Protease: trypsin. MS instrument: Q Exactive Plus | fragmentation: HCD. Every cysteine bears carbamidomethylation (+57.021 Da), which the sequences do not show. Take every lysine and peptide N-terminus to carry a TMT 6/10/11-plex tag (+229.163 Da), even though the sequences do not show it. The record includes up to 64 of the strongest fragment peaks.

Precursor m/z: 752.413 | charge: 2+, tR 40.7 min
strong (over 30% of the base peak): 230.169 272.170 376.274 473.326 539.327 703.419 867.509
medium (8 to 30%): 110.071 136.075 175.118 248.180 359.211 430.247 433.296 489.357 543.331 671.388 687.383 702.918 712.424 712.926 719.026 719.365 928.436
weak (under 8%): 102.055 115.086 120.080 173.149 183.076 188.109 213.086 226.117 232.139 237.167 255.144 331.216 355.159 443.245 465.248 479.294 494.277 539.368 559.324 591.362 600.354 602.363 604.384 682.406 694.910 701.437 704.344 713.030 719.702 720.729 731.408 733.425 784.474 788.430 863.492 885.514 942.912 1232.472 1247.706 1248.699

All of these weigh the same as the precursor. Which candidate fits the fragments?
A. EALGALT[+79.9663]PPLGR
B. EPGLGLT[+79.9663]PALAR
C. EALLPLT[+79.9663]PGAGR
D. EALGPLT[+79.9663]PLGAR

Answer: A (EALGALT[+79.9663]PPLGR).

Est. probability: 0.99
Identified fragments:
102.055,immonium E
175.118,y1
230.169,tag ion
232.139,y2
331.216,a1
359.211,b1
430.247,b2
539.327,y5
543.331,b3
600.354,b4
671.388,b5
703.419,p-H3PO4++
784.474,b6
867.509,b7-H3PO4